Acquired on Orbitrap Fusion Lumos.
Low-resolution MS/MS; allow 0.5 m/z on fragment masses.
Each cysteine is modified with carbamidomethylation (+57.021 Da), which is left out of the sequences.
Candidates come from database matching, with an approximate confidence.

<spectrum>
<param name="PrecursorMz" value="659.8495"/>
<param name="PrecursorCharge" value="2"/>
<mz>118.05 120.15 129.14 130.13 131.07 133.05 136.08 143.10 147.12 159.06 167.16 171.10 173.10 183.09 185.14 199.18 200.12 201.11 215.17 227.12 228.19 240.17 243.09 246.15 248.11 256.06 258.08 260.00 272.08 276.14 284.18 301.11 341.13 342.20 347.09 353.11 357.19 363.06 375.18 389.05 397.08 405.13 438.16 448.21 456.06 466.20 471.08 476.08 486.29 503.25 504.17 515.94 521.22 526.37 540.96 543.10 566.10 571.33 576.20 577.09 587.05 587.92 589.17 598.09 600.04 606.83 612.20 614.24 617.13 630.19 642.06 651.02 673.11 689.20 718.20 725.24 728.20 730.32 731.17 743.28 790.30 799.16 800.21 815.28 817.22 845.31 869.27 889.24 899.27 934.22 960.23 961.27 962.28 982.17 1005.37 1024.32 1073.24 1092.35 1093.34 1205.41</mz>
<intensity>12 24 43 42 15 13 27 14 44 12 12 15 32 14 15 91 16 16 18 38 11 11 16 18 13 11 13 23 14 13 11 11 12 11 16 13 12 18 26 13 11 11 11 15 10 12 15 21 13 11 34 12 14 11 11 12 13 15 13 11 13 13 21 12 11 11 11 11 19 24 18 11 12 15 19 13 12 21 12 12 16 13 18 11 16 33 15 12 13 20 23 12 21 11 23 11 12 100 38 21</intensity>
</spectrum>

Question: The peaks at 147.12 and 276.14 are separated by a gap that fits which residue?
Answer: The match is glutamate (E): gap 129.02, residue mass 129.04.

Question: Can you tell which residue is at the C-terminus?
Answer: Residue: lysine (K).

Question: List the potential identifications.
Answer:
1. ILSCDLIEVEK (near certain, 99%)

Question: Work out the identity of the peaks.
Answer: {"y1": 147.12, "y2": 276.14, "y3": 375.18, "y4": 504.17, "y5": 617.13, "y6": 730.32, "y7": 845.31, "y8": 1005.37, "y8^2": 503.25, "y9": 1092.35, "y10": 1205.41, "b2": 227.12, "b5": 589.17, "b7": 815.28, "y1-H2O": 129.14, "y2-H2O": 258.08, "b4-H2O": 456.06, "a2": 199.18, "parent-H2O^2": 651.02, "y6 isotope": 731.17, "y9 isotope": 1093.34}

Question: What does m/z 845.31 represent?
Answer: You are looking at y7 at m/z 845.31, which corresponds to the last 7 residues (DLIEVEK), charge 1+.

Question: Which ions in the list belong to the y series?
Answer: y1, y2, y3, y4, y5, y6, y7, y8, y9 and y10.

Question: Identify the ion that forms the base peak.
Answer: The annotation at m/z 1092.35 is y9, which stands for the last 9 residues (SCDLIEVEK), charge 1+.

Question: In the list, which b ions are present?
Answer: b2, b5 and b7.